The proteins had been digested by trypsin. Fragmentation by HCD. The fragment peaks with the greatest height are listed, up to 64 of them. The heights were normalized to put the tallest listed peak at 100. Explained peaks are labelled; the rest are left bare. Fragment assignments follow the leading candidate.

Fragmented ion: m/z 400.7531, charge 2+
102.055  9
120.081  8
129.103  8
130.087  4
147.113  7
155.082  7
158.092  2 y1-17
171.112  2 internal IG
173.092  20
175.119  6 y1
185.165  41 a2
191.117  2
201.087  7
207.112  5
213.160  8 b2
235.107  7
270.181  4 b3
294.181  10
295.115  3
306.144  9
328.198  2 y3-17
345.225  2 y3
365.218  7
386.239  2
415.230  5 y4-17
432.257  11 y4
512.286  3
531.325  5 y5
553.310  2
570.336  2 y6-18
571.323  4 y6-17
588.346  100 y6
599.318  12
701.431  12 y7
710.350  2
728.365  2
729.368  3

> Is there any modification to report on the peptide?
No, none.

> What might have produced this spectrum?
VIGVSGLR
Reliability: 99%
Close rivals: nothing close

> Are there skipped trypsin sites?
Zero missed sites.

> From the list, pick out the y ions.
y1, y3, y4, y5, y6 and y7.

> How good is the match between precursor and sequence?
theoretical_mz=400.7531; error=+0.1 ppm.

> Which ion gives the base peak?
The signal at m/z 588.346 is annotated y6: the last 6 residues (GVSGLR), charge 1+.